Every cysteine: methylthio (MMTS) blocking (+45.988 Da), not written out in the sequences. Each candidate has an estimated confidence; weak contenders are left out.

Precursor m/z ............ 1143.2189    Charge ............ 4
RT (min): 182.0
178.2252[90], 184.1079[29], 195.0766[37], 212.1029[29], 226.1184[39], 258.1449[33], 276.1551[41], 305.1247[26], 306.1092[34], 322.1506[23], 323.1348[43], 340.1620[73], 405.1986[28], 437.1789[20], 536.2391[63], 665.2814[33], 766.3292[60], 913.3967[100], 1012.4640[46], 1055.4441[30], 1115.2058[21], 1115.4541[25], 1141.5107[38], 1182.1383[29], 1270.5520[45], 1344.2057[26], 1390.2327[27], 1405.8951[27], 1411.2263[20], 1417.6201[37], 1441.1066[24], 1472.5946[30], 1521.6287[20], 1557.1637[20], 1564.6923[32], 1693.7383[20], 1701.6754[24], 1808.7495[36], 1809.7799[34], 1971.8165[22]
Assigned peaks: 276.1551 -> y2 +EK | 405.1986 -> y3 +E | 536.2391 -> y4 +M | 665.2814 -> y5 +E | 766.3292 -> y6 +T | 913.3967 -> y7 +F | 1012.4640 -> y8 +V | 1141.5107 -> y9 +E | 1270.5520 -> y10 +E | 1417.6201 -> y11 +F | 1564.6923 -> y12 +F | 1693.7383 -> y13 +E | 1808.7495 -> y14 +D | 1971.8165 -> y15 +Y | 1521.6287 -> y24++ | 1557.1637 -> y25++ +A | 212.1029 -> b2 +NP | 340.1620 -> b3 +Q | 258.1449 -> y2-H2O | 195.0766 -> b2-NH3 | 322.1506 -> b3-H2O | 323.1348 -> b3-NH3 | 437.1789 -> b4-NH3 | 184.1079 -> a2 | 226.1184 -> internal PQ
Best candidate: NPQNSAQTADGSHCAVSDVEM[+15.9949]QEHYDEFFEEVFTEMEEK
Certainty: 0.90
Close rivals: none found
Mods: oxidation on M21 | Molecular formula: C191H277N49O74S4 | Mass error: +3.6 ppm | Intensity explained: 67% | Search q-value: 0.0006 | Protein match: U2 small nuclear ribonucleoprotein auxiliary factor (U2AF) 1 (U2af1, G3UW94)

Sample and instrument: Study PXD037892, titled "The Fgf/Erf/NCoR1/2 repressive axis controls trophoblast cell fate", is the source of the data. Sample: Mus musculus. Enzyme used for proteolysis: trypsin. Which fragmentation method? HCD.